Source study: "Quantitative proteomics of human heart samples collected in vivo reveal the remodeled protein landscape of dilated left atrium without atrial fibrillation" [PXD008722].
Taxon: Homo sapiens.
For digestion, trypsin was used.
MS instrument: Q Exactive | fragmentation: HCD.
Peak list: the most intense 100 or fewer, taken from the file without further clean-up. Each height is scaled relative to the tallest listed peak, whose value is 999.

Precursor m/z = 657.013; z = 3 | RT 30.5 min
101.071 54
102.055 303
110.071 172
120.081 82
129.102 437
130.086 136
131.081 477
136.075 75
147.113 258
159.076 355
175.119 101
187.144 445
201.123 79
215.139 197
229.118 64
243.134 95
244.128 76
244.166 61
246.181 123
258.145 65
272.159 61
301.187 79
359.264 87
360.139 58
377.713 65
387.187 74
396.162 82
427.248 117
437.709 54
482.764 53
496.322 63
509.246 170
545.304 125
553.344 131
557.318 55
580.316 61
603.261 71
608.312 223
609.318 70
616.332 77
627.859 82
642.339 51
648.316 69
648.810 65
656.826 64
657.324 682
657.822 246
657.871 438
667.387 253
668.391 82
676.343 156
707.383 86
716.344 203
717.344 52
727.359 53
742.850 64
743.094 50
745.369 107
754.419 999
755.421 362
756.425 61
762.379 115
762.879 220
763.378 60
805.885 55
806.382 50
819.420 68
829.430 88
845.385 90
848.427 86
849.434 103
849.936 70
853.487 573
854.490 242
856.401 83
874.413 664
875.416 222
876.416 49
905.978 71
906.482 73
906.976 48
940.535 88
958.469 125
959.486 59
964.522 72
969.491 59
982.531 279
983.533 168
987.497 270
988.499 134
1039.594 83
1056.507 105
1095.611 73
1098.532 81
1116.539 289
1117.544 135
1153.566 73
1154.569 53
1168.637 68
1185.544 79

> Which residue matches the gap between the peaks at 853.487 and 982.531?
Gap: 129.044 | Match: glutamate (E) | Residue mass: 129.043

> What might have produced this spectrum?
1. SALDKTEELEVSNGHLVK (0.99)

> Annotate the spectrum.
102.06: immonium E | 110.07: immonium H | 129.10: y1-18 | 130.09: y1-17 | 131.08: a2 | 147.11: y1 | 159.08: b2 | 201.12: int. LD-28 | 215.14: int. EL-28 | 229.12: int. LD | 243.13: int. EL | 244.13: int. DK | 244.17: a3 | 246.18: y2 | 258.15: b5^2+ | 272.16: b3 | 359.26: y3 | 360.14: int. TEE | 377.71: y7^2+ | 387.19: b4 | 396.16: int. SNGH | 427.25: y8^2+ | 437.71: b8^2+ | 482.76: y9-18^2+ | 496.32: y4 | 553.34: y5 | 608.31: b11^2+ | 616.33: b6 | 667.39: y6 | 668.39: y6 M+1 | 727.36: b7-18 | 745.37: b7 | 754.42: y7 | 755.42: y7 M+1 | 756.43: y7 M+2 | 805.89: b15^2+ | 806.38: b15^2+ M+1 | 849.43: y15^2+ | 849.94: y15^2+ M+1 | 853.49: y8 | 854.49: y8 M+1 | 856.40: b8-18 | 874.41: b8 | 875.42: b8 M+1 | 876.42: b8 M+2 | 905.98: y16^2+ | 906.48: y16^2+ M+1 | 906.98: y16^2+ M+2 | 964.52: y9-18 | 969.49: b9-18 | 982.53: y9 | 983.53: y9 M+1 | 987.50: b9 | 988.50: b9 M+1 | 1095.61: y10 | 1098.53: b10-18 | 1116.54: b10 | 1117.54: b10 M+1

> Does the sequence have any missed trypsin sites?
missed=1; after K5.